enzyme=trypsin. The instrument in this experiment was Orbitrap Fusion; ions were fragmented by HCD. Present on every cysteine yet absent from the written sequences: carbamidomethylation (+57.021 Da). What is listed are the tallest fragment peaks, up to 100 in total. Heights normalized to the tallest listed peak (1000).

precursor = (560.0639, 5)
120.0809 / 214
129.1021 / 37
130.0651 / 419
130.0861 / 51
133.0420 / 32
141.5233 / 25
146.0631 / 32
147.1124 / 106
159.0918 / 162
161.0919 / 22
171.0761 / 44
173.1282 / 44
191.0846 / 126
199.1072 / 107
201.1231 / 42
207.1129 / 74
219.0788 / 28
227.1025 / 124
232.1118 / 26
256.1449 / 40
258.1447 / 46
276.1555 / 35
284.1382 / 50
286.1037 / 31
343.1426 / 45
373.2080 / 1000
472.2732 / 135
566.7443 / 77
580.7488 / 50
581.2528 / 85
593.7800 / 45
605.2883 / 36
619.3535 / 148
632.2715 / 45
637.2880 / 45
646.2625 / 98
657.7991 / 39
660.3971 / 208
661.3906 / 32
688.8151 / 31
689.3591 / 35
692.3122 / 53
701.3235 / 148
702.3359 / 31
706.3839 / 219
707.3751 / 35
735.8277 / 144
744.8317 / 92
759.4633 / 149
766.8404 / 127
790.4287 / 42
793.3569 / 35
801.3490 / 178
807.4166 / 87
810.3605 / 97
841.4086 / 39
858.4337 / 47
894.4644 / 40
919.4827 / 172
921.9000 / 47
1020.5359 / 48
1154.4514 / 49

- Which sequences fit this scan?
  MSSEMHSLHNHLQSPWSTSFVPEK
Est. probability: 0.99

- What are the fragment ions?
  y1 at 147.1124, y2 at 276.1555, y3 at 373.2080, y4 at 472.2732, y5 at 619.3535, y6 at 706.3839, y7 at 807.4166, y8 at 894.4644, b2 at 219.0788, b10 at 1154.4514, b11²⁺ at 646.2625, b13²⁺ at 766.8404, b14²⁺ at 810.3605, y1-H2O at 129.1021, y1-NH3 at 130.0861, y2-H2O at 258.1447, y6-NH3 at 689.3591, b14-H2O²⁺ at 801.3490, a2 at 191.0846, internal SL-CO at 173.1282, internal PE-CO at 199.1072, internal SL at 201.1231, internal PE at 227.1025, internal PW-CO at 256.1449, internal PW at 284.1382, immonium F at 120.0809, immonium W at 159.0918

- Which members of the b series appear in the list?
  b2, b10, b11, b13 and b14.

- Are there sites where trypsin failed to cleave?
  No missed cleavages.